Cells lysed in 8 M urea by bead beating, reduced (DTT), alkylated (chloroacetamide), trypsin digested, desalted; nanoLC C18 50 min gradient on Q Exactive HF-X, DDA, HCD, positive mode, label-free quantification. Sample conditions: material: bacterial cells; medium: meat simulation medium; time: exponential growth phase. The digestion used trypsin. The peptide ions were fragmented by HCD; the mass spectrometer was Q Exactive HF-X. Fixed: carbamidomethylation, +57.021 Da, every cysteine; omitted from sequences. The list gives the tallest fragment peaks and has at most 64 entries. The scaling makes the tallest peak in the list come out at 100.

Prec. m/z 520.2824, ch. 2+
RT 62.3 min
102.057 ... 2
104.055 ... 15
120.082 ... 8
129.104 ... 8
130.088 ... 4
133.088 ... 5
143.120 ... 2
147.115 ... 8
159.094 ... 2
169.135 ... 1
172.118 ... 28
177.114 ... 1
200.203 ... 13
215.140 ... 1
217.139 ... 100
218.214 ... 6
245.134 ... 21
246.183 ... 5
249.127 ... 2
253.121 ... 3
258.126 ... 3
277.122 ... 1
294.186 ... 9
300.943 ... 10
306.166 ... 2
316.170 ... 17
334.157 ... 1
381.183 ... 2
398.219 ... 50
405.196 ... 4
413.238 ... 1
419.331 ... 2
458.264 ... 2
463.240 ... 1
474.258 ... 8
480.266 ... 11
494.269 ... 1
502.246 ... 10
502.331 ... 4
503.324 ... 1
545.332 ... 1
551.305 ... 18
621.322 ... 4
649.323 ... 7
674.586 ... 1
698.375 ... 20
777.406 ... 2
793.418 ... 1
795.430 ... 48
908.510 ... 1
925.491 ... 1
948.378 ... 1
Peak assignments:
y1 +K	147.115
y2 +F	294.186
y3 +W	480.266
y4 +A	551.305
y5 +F	698.375
y6 +P	795.430
y6^2	398.219
y7 +L	908.510
b2 +ML	245.134
y1-H2O	129.104
y1-NH3	130.088
y3-NH3	463.240
a2	217.139
internal AW	258.126
internal WF-CO	306.166
internal PFA	316.170
internal WF	334.157
internal FAW	405.196
internal PFAWF	649.323
imm(M)	104.055
imm(F)	120.082
imm(W)	159.094
Best candidate: MLPFAWFK (0.99)
Mods: none
Calculated mass: 1038.5361 Da
Intensity explained: 74%
Measured neutral mass: 1038.550 Da